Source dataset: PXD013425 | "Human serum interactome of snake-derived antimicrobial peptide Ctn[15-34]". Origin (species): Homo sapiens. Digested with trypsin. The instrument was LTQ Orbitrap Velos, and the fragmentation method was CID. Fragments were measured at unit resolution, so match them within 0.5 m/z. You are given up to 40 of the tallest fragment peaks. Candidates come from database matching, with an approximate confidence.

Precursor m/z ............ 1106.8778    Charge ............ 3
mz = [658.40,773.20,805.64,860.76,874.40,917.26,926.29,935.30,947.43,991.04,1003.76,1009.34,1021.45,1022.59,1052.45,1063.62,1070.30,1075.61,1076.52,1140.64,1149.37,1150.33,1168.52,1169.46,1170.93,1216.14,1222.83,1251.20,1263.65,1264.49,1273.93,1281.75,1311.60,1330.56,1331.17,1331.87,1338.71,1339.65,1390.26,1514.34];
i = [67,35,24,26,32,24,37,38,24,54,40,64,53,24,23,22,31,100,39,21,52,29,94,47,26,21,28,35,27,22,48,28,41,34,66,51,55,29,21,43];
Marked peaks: y6 658.40; y7 773.20; y8 874.40; y9 1021.45; y10 1168.52; y11 1281.75; y12 1338.71; y22++ 1263.65; b13++ 805.64; b15++ 926.29; b18++ 1075.61; b19++ 1149.37; b20++ 1222.83; b22++ 1330.56; b15-H2O++ 917.26; b14-H2O++ or b14-NH3++ 860.76; y9 isotope 1022.59; y10 isotope 1169.46; y12 isotope 1339.65
Best candidate: IYSLWEHSTKNHLQLEGLFFTN[Deamidated]GEHTSK selected as M+1
Match confidence: 75%
Lower-ranked matches: IYSLWEHSTKN[Deamidated]HLQLEGLFFTN[Deamidated]GEHTSK, 5%; none of these, 20%
Observed mass: 3317.612 Da (M+1 peak)